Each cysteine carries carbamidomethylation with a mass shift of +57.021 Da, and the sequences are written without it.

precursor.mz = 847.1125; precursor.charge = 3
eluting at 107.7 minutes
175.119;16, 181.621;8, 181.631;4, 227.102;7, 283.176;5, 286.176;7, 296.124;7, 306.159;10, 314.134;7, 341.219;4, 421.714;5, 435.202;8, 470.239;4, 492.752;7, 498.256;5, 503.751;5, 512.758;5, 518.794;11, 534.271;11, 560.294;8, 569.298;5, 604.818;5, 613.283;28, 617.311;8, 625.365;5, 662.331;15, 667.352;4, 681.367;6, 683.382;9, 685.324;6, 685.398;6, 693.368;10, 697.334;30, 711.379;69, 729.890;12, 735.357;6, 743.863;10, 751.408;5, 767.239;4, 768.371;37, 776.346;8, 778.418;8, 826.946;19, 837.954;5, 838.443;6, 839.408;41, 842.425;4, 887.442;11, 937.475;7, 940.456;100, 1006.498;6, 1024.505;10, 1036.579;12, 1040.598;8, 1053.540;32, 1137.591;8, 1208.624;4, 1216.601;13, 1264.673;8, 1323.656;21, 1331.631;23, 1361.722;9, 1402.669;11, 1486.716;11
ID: AAPWNSFLPPPPPMPGSGLGPGKPGL (prob. 0.90)
Modified residues: none
Share of listed intensity explained: 15%
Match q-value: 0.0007
Measured neutral mass: 2538.316 Da
Termini: one end was not made by the enzyme
Marked peaks: 286.176 y3, 625.365 y7, 1036.579 y12, 518.794 y12++, 1264.673 y14, 1361.722 y15, 681.367 y15++, 729.890 y16++, 778.418 y17++, 826.946 y18++, 887.442 b8, 1486.716 b14-NH3

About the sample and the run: The biological source of the sample is Cricetulus griseus. The sample: strain: CHO-K1GS (non-antibody producing); material: cell pellet; medium: CD FortiCHO with 4 mM L-glutamine; treatment: cycloheximide before harvest; dose: 100 µg/ml for 5 min; time: 96 h (exponential phase). Digestion of the proteins employed trypsin. Precursors were fragmented using HCD; instrument: Orbitrap Eclipse.